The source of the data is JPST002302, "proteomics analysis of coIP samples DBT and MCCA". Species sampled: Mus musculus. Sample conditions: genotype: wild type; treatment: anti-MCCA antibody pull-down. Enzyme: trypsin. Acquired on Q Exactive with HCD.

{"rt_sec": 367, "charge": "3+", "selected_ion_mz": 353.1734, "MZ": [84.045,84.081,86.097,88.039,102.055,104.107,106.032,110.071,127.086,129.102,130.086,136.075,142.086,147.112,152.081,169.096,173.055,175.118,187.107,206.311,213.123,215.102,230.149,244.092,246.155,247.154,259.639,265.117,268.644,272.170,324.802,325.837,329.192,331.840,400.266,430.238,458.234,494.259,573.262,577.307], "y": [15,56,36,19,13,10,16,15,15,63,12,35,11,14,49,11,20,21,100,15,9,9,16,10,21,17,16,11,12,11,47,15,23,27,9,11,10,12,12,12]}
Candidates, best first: not identified
Precursor neutral mass: 1056.498 Da